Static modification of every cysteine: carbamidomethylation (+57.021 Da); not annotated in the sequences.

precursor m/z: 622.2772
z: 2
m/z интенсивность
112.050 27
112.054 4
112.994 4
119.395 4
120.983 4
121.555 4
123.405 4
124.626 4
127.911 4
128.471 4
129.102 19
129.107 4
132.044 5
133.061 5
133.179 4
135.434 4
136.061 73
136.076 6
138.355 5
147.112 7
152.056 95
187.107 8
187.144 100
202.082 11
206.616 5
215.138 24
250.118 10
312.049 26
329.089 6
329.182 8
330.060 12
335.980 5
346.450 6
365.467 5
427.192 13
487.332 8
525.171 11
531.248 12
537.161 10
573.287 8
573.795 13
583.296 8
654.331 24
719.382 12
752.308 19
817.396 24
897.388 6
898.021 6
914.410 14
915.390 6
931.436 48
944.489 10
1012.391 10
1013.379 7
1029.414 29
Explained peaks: 133.061 is y1 +N, 525.171 is y4 +PQS(ph), 752.308 is y6 +AR, 1029.414 is y8 +NY, 215.138 is b2 +TL, 329.182 is b3 +N, 719.382 is b6 +YAR, 944.489 is b8 +PQ, 202.082 is y2-H3PO4, 427.192 is y4-H3PO4, 583.296 is y5-H3PO4, 654.331 is y6-H3PO4, 817.396 is y7-H3PO4, 931.436 is y8-H3PO4, 1012.391 is y8-NH3, 187.144 is a2, 573.287 is precursor-H3PO4^2, 136.076 is Y immonium, 1013.379 is y8-NH3 iso1
Suggested sequence: TLNYARPQS(ph)N
Match confidence: secure
Modifications: phosphorylation on S9; Error: +0.3 ppm; Matched intensity: 46%

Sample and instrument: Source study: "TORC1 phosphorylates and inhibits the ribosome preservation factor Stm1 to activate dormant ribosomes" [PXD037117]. Organisms in this study: Saccharomyces cerevisiae and Homo sapiens. Recorded for this sample: extract: phosphopeptides (Fe(III)-IMAC enrichment). Acquired on Orbitrap Fusion Lumos.